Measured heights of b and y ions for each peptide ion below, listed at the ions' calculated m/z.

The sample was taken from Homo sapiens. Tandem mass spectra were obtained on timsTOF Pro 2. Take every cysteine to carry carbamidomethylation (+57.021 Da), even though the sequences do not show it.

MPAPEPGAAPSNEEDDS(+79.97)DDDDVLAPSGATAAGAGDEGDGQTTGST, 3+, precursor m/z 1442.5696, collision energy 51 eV
#1 207.098|42 [y2]
#2 264.119|16 [y3]
#3 365.167|54 [y4]
#4 397.190|39 [b4]
#5 466.214|43 [y5]
#6 526.233|34 [b5]
#7 623.286|59 [b6]
#8 651.294|52 [y7]
#9 680.307|30 [b7]
#10 751.344|67 [b8]
#11 766.321|21 [y8]
#12 822.381|100 [b9]
#13 823.343|35 [y9]
#14 919.434|48 [b10]
#15 952.385|28 [y10]
#16 1006.466|23 [b11]
#17 1067.412|33 [y11]
#18 1120.509|41 [b12]
#19 1124.434|38 [y12]
#20 1195.471|30 [y13]
#21 1249.552|18 [b13]
#22 1252.492|52 [y14]
#23 1323.530|18 [y15]
#24 1378.594|15 [b14]
#25 1394.567|18 [y16]
#26 1493.621|51 [b15]
#27 1495.614|15 [y17]
#28 1566.651|29 [y18]
#29 1608.648|18 [b16]
#30 1623.673|9 [y19]
#31 1710.705|39 [y20]
#32 1775.647|32 [b17]
#33 1807.758|58 [y21]
#34 1878.795|28 [y22]
#35 1991.879|6 [y23]

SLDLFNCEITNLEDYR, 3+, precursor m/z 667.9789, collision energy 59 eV
#1 175.119|91 [y1]
#2 201.123|83 [b2]
#3 316.150|100 [b3]
#4 338.182|60 [y2]
#5 429.234|66 [b4]
#6 453.209|88 [y3]
#7 582.252|63 [y4]
#8 690.346|98 [b6]
#9 695.336|38 [y5]
#10 809.379|48 [y6]
#11 850.376|62 [b7]
#12 910.427|78 [y7]
#13 979.419|38 [b8]
#14 1023.511|20 [y8]
#15 1312.584|43 [y10]

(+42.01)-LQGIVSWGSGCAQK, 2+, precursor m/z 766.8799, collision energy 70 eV
#1 275.171|13 [y2]
#2 284.160|100 [b2]
#3 341.182|59 [b3]
#4 346.208|7 [y3]
#5 454.266|43 [b4]
#6 506.239|18 [y4]
#7 553.334|14 [b5]
#8 563.261|25 [y5]
#9 640.366|10 [b6]
#10 650.293|19 [y6]
#11 707.314|52 [y7]
#12 893.393|29 [y8]
#13 980.425|20 [y9]
#14 1027.521|17 [b10]
#15 1079.494|36 [y10]
#16 1192.578|11 [y11]
#17 1249.599|12 [y12]

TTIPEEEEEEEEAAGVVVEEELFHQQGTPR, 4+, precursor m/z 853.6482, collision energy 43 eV
#1 175.119|42 [y1]
#2 203.103|100 [b2]
#3 272.172|20 [y2]
#4 373.219|14 [y3]
#5 412.212|30 [y7(2+)]
#6 430.241|19 [y4]
#7 485.746|25 [y8(2+)]
#8 542.282|8 [b5]
#9 542.288|6 [y9(2+)]
#10 558.299|25 [y5]
#11 671.325|14 [b6]
#12 671.331|17 [y11(2+)]
#13 686.358|31 [y6]
#14 735.852|21 [y12(2+)]
#15 785.386|20 [y13(2+)]
#16 800.367|10 [b7]
#17 823.417|28 [y7]
#18 884.455|10 [y15(2+)]
#19 929.410|11 [b8]
#20 970.485|20 [y8]
#21 1048.524|6 [y19(2+)]
#22 1058.452|15 [b9]
#23 1083.569|43 [y9]
#24 1177.567|7 [y21(2+)]
#25 1187.495|20 [b10]
#26 1212.612|11 [y10]
#27 1306.609|6 [y23(2+)]
#28 1316.538|10 [b11]
#29 1341.655|16 [y11]
#30 1427.643|15 [b25(2+)]
#31 1435.652|14 [y25(2+)]
#32 1470.697|20 [y12]
#33 1569.766|15 [y13]
#34 1570.707|13 [b28(2+)]
#35 1668.834|8 [y14]
#36 1824.924|8 [y16]
#37 1895.961|6 [y17]
#38 1966.998|22 [y18]

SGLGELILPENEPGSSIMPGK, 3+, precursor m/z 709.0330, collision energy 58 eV
#1 147.113|20 [y1]
#2 204.134|35 [y2]
#3 258.145|11 [b3]
#4 273.159|19 [y5(2+)]
#5 301.187|100 [y3]
#6 315.166|14 [b4]
#7 432.228|23 [y4]
#8 437.229|57 [y9(2+)]
#9 444.209|73 [b5]
#10 545.312|19 [y5]
#11 557.293|65 [b6]
#12 623.293|19 [y12(2+)]
#13 632.344|23 [y6]
#14 670.377|35 [b7]
#15 671.819|35 [y13(2+)]
#16 719.376|25 [y7]
#17 728.361|16 [y14(2+)]
#18 776.397|40 [y8]
#19 783.461|39 [b8]
#20 873.450|63 [y9]
#21 880.514|22 [b9]
#22 1002.492|12 [y10]
#23 1009.556|4 [b10]
#24 1116.535|13 [y11]
#25 1123.599|13 [b11]
#26 1245.578|6 [y12]
#27 1252.642|11 [b12]
#28 1342.631|13 [y13]
#29 1455.715|8 [y14]

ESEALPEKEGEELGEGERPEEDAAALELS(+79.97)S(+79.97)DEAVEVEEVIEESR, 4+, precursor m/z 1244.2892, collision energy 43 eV
#1 175.119|100 [y1]
#2 262.151|17 [y2]
#3 346.124|31 [b3]
#4 391.194|21 [y3]
#5 417.162|37 [b4]
#6 520.236|58 [y4]
#7 530.246|32 [b5]
#8 600.275|22 [b11(2+)]
#9 633.320|66 [y5]
#10 721.338|20 [b13(2+)]
#11 732.389|29 [y6]
#12 756.341|22 [b7]
#13 814.370|27 [b15(2+)]
#14 842.881|27 [b16(2+)]
#15 861.431|62 [y7]
#16 985.453|22 [b18(2+)]
#17 990.474|56 [y8]
#18 1013.479|13 [b9]
#19 1089.542|76 [y9]
#20 1098.501|20 [b20(2+)]
#21 1163.022|21 [b21(2+)]
#22 1218.585|99 [y10]
#23 1220.535|25 [b22(2+)]
#24 1256.054|15 [b23(2+)]
#25 1291.573|22 [b24(2+)]
#26 1317.653|42 [y11]
#27 1325.556|10 [y23(2+)]
#28 1327.091|49 [b25(2+)]
#29 1328.585|14 [b12]
#30 1383.633|28 [b26(2+)]
#31 1388.690|16 [y12]
#32 1441.669|16 [b13]
#33 1448.154|54 [b27(2+)]
#34 1498.691|9 [b14]
#35 1504.696|34 [b28(2+)]
#36 1517.733|9 [y13]
#37 1627.733|17 [b15]
#38 1632.760|18 [y14]
#39 1671.695|10 [b30(2+)]
#40 1684.755|13 [b16]
#41 1799.758|20 [y15]
#42 1813.797|10 [b17]
#43 1966.757|16 [y16]

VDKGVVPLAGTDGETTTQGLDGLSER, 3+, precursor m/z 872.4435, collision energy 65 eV
#1 304.162|17 [y2]
#2 343.198|34 [b3]
#3 391.194|15 [y3]
#4 400.219|37 [b4]
#5 440.269|11 [b9(2+)]
#6 487.749|23 [y9(2+)]
#7 499.287|43 [b5]
#8 504.278|30 [y4]
#9 538.273|18 [y10(2+)]
#10 561.299|82 [y5]
#11 588.796|3 [y11(2+)]
#12 598.356|89 [b6]
#13 639.320|13 [y12(2+)]
#14 676.326|100 [y6]
#15 695.409|13 [b7]
#16 720.372|21 [b15(2+)]
#17 789.410|25 [y7]
#18 808.493|16 [b8]
#19 821.420|12 [b17(2+)]
#20 840.390|18 [y16(2+)]
#21 846.432|93 [y8]
#22 879.530|27 [b9]
#23 885.449|26 [b18(2+)]
#24 904.419|10 [y18(2+)]
#25 913.960|29 [b19(2+)]
#26 936.551|16 [b10]
#27 960.961|6 [y19(2+)]
#28 970.502|3 [b20(2+)]
#29 974.490|37 [y9]
#30 1009.487|26 [y20(2+)]
#31 1028.016|17 [b21(2+)]
#32 1037.599|7 [b11]
#33 1059.021|20 [y21(2+)]
#34 1075.538|76 [y10]
#35 1108.556|9 [y22(2+)]
#36 1152.626|8 [b12]
#37 1176.585|16 [y11]
#38 1209.647|13 [b13]
#39 1277.633|16 [y12]
#40 1338.690|13 [b14]
#41 1406.676|7 [y13]
#42 1439.738|14 [b15]
#43 1463.697|8 [y14]
#44 1540.785|2 [b16]
#45 1578.724|5 [y15]
#46 1641.833|8 [b17]
#47 1679.772|12 [y16]
#48 1769.892|11 [b18]
#49 1807.830|11 [y18]

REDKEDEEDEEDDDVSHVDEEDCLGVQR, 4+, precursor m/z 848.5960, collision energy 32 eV
#1 175.119|50 [y1]
#2 303.178|40 [y2]
#3 387.175|25 [b6(2+)]
#4 401.178|77 [b3]
#5 402.246|26 [y3]
#6 451.696|50 [b7(2+)]
#7 459.267|100 [y4]
#8 516.217|47 [b8(2+)]
#9 529.273|20 [b4]
#10 572.352|31 [y5]
#11 573.731|97 [b9(2+)]
#12 638.252|71 [b10(2+)]
#13 658.315|47 [b5]
#14 728.828|78 [y12(2+)]
#15 732.382|28 [y6]
#16 760.287|63 [b12(2+)]
#17 772.344|75 [y13(2+)]
#18 773.342|71 [b6]
#19 817.800|40 [b13(2+)]
#20 821.878|43 [y14(2+)]
#21 847.409|44 [y7]
#22 875.314|44 [b14(2+)]
#23 879.392|42 [y15(2+)]
#24 902.385|58 [b7]
#25 924.848|56 [b15(2+)]
#26 936.905|45 [y16(2+)]
#27 976.452|53 [y8]
#28 994.419|42 [y17(2+)]
#29 1031.428|35 [b8]
#30 1058.940|30 [y18(2+)]
#31 1105.494|47 [y9]
#32 1123.461|28 [y19(2+)]
#33 1146.455|18 [b9]
#34 1180.975|51 [y20(2+)]
#35 1220.521|47 [y10]
#36 1245.496|62 [y21(2+)]
#37 1275.497|25 [b10]
#38 1310.017|29 [y22(2+)]
#39 1319.590|46 [y11]
#40 1367.531|14 [y23(2+)]
#41 1404.540|40 [b11]
#42 1456.649|36 [y12]
#43 1543.681|16 [y13]
#44 1634.594|36 [b13]
#45 1749.621|13 [b14]

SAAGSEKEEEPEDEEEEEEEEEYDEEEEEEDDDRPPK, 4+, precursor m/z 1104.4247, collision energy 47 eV
#1 159.076|100 [b2]
#2 230.114|7 [b3]
#3 287.135|8 [b4]
#4 341.218|18 [y3]
#5 374.167|7 [b5]
#6 497.319|21 [y4]
#7 503.210|4 [b6]
#8 612.346|22 [y5]
#9 615.268|18 [y10(2+)]
#10 631.305|4 [b7]
#11 679.789|16 [y11(2+)]
#12 680.281|14 [b13(2+)]
#13 727.373|22 [y6]
#14 744.310|7 [y12(2+)]
#15 744.802|21 [b14(2+)]
#16 760.347|18 [b8]
#17 809.324|9 [b15(2+)]
#18 842.400|10 [y7]
#19 866.345|16 [y14(2+)]
#20 873.845|12 [b16(2+)]
#21 889.390|9 [b9]
#22 947.877|11 [y15(2+)]
#23 971.443|12 [y8]
#24 1012.398|12 [y16(2+)]
#25 1018.432|28 [b10]
#26 1100.485|10 [y9]
#27 1115.485|7 [b11]
#28 1205.962|16 [y19(2+)]
#29 1229.528|17 [y10]
#30 1244.528|8 [b12]
#31 1270.483|7 [y20(2+)]
#32 1342.504|4 [b23(2+)]
#33 1358.571|13 [y11]
#34 1359.555|4 [b13]
#35 1399.526|6 [y22(2+)]
#36 1400.018|15 [b24(2+)]
#37 1487.613|10 [y12]
#38 1488.597|12 [b14]
#39 1616.656|17 [y13]
#40 1617.640|2 [b15]
#41 1650.603|9 [y26(2+)]
#42 1731.683|13 [y14]
#43 1746.682|11 [b16]
#44 1875.725|7 [b17]
#45 1894.746|11 [y15]

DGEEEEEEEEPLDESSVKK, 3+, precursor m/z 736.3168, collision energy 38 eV
#1 147.113|91 [y1]
#2 173.056|100 [b2]
#3 302.098|37 [b3]
#4 431.141|35 [b4]
#5 461.308|41 [y4]
#6 548.340|35 [y5]
#7 560.183|22 [b5]
#8 677.383|6 [y6]
#9 792.410|22 [y7]
#10 905.494|24 [y8]
#11 1002.547|39 [y9]
#12 1260.632|21 [y11]
#13 1389.674|25 [y12]

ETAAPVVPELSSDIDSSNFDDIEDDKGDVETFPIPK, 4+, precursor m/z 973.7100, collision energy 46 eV
#1 147.113|100 [y1]
#2 244.166|100 [y2]
#3 357.250|34 [y3]
#4 454.302|69 [y4]
#5 569.293|46 [b6]
#6 702.419|92 [y6]
#7 831.461|72 [y7]
#8 1102.578|54 [y10]
#9 1460.727|38 [y13]